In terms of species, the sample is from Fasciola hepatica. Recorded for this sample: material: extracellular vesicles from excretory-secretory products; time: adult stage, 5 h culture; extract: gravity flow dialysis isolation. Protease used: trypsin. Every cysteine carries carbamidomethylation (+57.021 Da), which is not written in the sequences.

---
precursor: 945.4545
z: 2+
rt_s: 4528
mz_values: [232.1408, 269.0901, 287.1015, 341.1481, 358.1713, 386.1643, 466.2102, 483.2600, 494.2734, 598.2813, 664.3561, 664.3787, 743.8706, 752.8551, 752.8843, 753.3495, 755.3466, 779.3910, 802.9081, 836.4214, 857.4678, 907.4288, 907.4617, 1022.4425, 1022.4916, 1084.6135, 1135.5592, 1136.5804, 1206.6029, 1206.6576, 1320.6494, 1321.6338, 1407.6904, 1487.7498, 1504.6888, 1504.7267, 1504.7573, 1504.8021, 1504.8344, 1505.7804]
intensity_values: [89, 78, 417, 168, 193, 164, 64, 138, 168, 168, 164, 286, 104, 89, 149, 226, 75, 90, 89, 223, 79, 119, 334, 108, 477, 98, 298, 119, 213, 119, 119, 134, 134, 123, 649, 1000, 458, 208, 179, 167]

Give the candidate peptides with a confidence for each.
DGNVPSNAIDAGDGIYVGR
Assignment confidence: high, 99%
Not ruled out: none in contention

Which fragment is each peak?
y2 (232.1408), b3-H2O (269.0901), b3 (287.1015), a4 (358.1713), b4 (386.1643), y4 (494.2734), internal PSNAID (598.2813), y6 (664.3787), y15-H2O++ (743.8706), y15++ (752.8843), b8 (755.3466), y7 (779.3910), y8 (836.4214), y9 (907.4617), y10 (1022.4916), y11 (1135.5592), y12 (1206.6029), y13 (1320.6494), y14 (1407.6904), y15 (1504.7267)